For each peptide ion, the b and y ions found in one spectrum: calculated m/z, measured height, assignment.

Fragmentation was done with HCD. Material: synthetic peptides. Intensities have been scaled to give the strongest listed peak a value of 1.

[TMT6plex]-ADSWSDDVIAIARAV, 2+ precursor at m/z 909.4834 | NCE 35
```text
(189.123,0.040) <y2>
(301.207,0.390) <b1>
(345.224,0.080) <y3>
(416.234,1.000) <b2>
(503.266,0.290) <b3>
(529.346,0.090) <y5>
(600.383,0.140) <y6>
(689.346,0.200) <b4>
(713.467,0.180) <y7>
(776.378,0.070) <b5>
(812.535,0.850) <y8>
(815.425,0.300) <b13(2+)>
(850.944,0.130) <b14(2+)>
(891.405,0.410) <b6>
(927.562,0.550) <y9>
(1006.432,0.900) <b7>
(1042.589,0.100) <y10>
(1105.500,0.460) <b8>
(1129.621,0.240) <y11>
(1218.584,0.160) <b9>
(1289.621,0.260) <b10>
(1315.700,0.110) <y12>
(1402.733,0.570) <y13>
(1473.742,0.040) <b12>
(1517.759,0.120) <y14>
```

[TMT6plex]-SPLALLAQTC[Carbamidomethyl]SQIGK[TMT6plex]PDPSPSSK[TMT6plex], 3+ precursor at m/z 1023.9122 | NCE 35
```text
(317.202,0.260) <b1>
(376.276,0.250) <y1>
(463.308,0.080) <y2>
(527.339,0.090) <b3>
(598.376,0.260) <b4>
(647.393,0.280) <y4>
(700.911,0.040) <y9(2+)>
(711.460,0.280) <b5>
(729.422,0.070) <y10(2+)>
(734.425,0.060) <y5>
(785.964,0.030) <y11(2+)>
(824.544,0.200) <b6>
(831.477,1.000) <y6>
(895.581,0.140) <b7>
(946.504,0.040) <y7>
(973.524,0.050) <y14(2+)>
(1014.090,0.180) <b15(2+)>
(1024.048,0.450) <y15(2+)>
(1043.557,0.390) <y8>
(1062.616,0.030) <b16(2+)>
(1088.078,0.030) <y16(2+)>
(1120.130,0.210) <b17(2+)>
(1123.596,0.050) <y17(2+)>
(1124.688,0.050) <b9>
(1180.138,0.040) <y18(2+)>
(1212.172,0.020) <b19(2+)>
(1236.680,0.030) <y19(2+)>
(1377.267,0.030) <y22(2+)>
(1457.836,0.150) <y10>
(1499.809,0.030) <b12>
(1612.893,0.030) <b13>
```

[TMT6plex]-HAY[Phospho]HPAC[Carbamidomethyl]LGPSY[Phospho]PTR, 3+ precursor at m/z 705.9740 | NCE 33
```text
(175.119,0.210) <y1>
(341.152,0.020) <b3(2+)>
(367.229,0.110) <b1>
(373.219,0.170) <y3>
(400.671,0.120) <y6(2+)>
(409.681,0.970) <b4(2+)>
(429.181,0.070) <y7(2+)>
(438.266,0.090) <b2>
(458.207,0.270) <b5(2+)>
(485.723,0.020) <y8(2+)>
(493.726,0.980) <b6(2+)>
(565.739,0.090) <y9(2+)>
(573.741,0.770) <b7(2+)>
(630.283,0.280) <b8(2+)>
(649.784,0.620) <y11(2+)>
(658.794,0.360) <b9(2+)>
(681.296,0.310) <b3>
(703.281,0.080) <y5>
(718.313,0.040) <y12(2+)>
(750.836,0.020) <b11(2+)>
(800.334,0.590) <y6>
(818.355,0.980) <b4>
(857.355,1.000) <y7>
(875.346,0.040) <y14(2+)>
(970.439,0.340) <y8>
(986.445,0.050) <b6>
(1130.470,0.260) <y9>
(1201.507,0.110) <y10>
(1298.560,0.130) <y11>
(1316.581,0.020) <b9>
```